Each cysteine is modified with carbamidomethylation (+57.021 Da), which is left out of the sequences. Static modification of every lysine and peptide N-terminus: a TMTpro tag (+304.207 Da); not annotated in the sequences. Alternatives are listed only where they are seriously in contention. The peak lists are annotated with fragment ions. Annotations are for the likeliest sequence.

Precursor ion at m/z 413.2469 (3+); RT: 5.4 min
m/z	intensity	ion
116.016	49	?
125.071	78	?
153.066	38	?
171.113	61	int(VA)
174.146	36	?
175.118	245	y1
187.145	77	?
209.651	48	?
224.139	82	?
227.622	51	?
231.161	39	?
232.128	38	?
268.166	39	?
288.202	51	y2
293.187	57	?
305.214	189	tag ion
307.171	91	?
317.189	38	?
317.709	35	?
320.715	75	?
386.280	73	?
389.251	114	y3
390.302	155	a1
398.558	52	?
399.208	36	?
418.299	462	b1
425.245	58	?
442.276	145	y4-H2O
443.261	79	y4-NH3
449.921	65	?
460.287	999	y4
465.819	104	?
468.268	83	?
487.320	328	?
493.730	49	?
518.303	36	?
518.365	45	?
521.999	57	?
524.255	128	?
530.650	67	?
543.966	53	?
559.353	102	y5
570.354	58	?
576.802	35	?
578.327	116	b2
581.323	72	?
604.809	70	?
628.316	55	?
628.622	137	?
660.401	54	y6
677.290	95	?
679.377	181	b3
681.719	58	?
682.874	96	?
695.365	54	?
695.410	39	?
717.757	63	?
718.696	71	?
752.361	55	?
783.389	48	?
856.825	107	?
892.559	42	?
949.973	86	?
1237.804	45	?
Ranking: {"LCTVATLR": "confident"}
Modified residues: only the fixed ones
Elemental formula: C47[13C]7H97N13[15N]2O15S
Precursor mass error: +0.3 ppm
Backbone bonds with an ion: 7 of 7
Order not fixed by the main ion series: none

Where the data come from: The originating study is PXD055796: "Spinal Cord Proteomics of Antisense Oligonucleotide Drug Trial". The sample derives from Homo sapiens. Conditions of this sample: run type: fraction series; material: spinal cord tissue; extract: high-pH reversed-phase peptide fraction; fraction: 06. Proteins were cut into peptides with trypsin. Acquired on Orbitrap Astral with HCD.